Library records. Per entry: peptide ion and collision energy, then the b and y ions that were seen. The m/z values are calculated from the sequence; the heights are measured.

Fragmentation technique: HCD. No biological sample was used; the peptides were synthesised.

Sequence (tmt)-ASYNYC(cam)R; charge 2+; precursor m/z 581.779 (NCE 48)
175.119 / 960 (y1)
301.207 / 560 (b1)
335.150 / 210 (y2)
388.239 / 1000 (b2)
498.213 / 110 (y3)
551.303 / 700 (b3)
612.256 / 90 (y4)
665.346 / 860 (b4)
775.319 / 60 (y5)
828.409 / 50 (b5)
862.351 / 80 (y6)

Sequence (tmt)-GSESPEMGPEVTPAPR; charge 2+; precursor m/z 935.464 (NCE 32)
175.119 / 260 (y1)
272.172 / 250 (y2)
287.192 / 240 (b1)
374.224 / 250 (b2)
440.262 / 500 (y4)
503.266 / 1000 (b3)
541.309 / 260 (y5)
590.298 / 970 (b4)
640.378 / 430 (y6)
687.351 / 60 (b5)
816.394 / 710 (b6)
866.473 / 270 (y8)
923.495 / 530 (y9)
947.434 / 570 (b7)
1004.456 / 460 (b8)
1054.535 / 560 (y10)
1183.578 / 60 (y11)
1230.551 / 470 (b10)
1280.630 / 930 (y12)
1329.619 / 280 (b11)
1367.662 / 660 (y13)
1430.667 / 390 (b12)
1496.705 / 140 (y14)
1583.737 / 140 (y15)
1598.757 / 130 (b14)
1695.810 / 140 (b15)

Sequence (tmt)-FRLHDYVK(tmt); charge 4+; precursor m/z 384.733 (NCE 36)
261.832 / 40 (b4+++)
267.173 / 90 (b2++)
300.175 / 130 (b5+++)
323.716 / 20 (b3++)
376.276 / 660 (y1)
392.245 / 220 (b4++)
449.758 / 1000 (b5++)
475.344 / 160 (y2)
531.290 / 50 (b6++)
533.340 / 10 (b2)
638.407 / 10 (y3)
646.424 / 20 (b3)

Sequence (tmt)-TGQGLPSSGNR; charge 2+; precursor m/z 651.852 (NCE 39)
175.119 / 420 (y1)
289.162 / 50 (y2)
331.218 / 260 (b1)
346.183 / 30 (y3)
388.239 / 160 (b2)
433.215 / 60 (y4)
516.298 / 200 (b3)
520.247 / 40 (y5)
573.319 / 740 (b4)
617.300 / 540 (y6)
686.403 / 1000 (b5)
730.384 / 60 (y7)
787.406 / 230 (y8)
870.488 / 110 (b7)
915.464 / 90 (y9)
957.520 / 70 (b8)
972.486 / 360 (y10)
1014.542 / 70 (b9)
1128.585 / 170 (b10)

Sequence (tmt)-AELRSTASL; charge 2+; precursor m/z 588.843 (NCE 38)
132.102 / 220 (y1)
219.134 / 660 (y2)
290.171 / 50 (y3)
301.207 / 240 (b1)
350.221 / 530 (b4++)
391.219 / 10 (y4)
393.737 / 160 (b5++)
430.250 / 1000 (b2)
444.261 / 170 (b6++)
478.251 / 10 (y5)
479.780 / 270 (b7++)
523.296 / 700 (b8++)
543.334 / 320 (b3)
634.352 / 160 (y6)
699.435 / 20 (b4)
747.436 / 570 (y7)
876.479 / 160 (y8)
958.552 / 20 (b7)

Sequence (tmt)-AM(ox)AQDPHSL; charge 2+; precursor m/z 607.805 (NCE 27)
110.071 / 30 (imm(H))
219.134 / 10 (y2)
301.207 / 10 (b1)
356.193 / 60 (y3)
453.246 / 860 (y4)
498.742 / 280 (b7++)
519.280 / 10 (b3)
542.258 / 180 (b8++)
647.338 / 20 (b4)
762.365 / 1000 (b5)
859.418 / 30 (b6)